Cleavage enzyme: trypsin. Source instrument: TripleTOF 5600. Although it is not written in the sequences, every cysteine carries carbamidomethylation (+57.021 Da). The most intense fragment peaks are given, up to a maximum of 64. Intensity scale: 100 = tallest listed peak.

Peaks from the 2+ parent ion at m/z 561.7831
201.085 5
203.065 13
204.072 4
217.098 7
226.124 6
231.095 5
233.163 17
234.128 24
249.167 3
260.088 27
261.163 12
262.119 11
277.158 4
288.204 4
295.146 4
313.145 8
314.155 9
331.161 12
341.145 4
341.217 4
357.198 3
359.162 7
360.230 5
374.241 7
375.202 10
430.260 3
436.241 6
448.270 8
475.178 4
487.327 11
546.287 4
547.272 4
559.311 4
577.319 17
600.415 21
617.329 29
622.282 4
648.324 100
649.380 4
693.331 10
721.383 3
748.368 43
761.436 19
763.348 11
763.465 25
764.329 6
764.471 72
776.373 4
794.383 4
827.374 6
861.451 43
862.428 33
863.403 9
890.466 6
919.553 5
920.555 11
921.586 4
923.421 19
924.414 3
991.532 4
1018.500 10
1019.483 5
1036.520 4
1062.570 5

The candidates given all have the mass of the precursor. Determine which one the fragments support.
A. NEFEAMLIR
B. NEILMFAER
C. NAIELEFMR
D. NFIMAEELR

D fits best. b and y ions with a match: 1 for A, 2 for B, 0 for C and 7 for D.

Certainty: 0.99
Peak annotations:
  288.20 y2 +LR
  546.29 y4 +EE
  617.33 y5 +A
  748.37 y6 +M
  861.45 y7 +I
  262.12 b2 +NF
  375.20 b3 +I